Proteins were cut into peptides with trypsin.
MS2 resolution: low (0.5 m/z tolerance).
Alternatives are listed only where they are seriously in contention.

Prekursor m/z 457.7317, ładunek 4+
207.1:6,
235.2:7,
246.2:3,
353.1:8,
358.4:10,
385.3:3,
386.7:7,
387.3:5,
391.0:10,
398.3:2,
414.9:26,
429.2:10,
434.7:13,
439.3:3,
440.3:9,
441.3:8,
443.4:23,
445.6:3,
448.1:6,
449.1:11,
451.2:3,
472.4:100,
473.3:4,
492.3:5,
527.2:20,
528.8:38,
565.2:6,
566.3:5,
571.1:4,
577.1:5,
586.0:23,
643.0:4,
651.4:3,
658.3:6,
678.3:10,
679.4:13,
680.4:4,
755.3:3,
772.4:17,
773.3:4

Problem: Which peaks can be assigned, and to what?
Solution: y2+ at 246.2 | y9+++ at 353.1 | y6++ at 358.4 | y10+++ at 391.0 | b3+ at 398.3 | y7++ at 414.9 | b7++ at 443.4 | y8++ at 472.4 | b4+ at 527.2 | y9++ at 528.8 | y10++ at 586.0 | y11++ at 651.4 | b5+ at 658.3 | b6-NH3+ at 755.3 | b6+ or y13++ at 772.4

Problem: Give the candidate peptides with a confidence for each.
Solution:
  HFLEMNIDLPEDKAR	confident, 99%

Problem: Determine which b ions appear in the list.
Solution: b3, b4, b5 and b7.

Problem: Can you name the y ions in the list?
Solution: y2, y6, y7, y8, y9, y10 and y11.

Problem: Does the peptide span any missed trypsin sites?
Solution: 1 missed: after K13.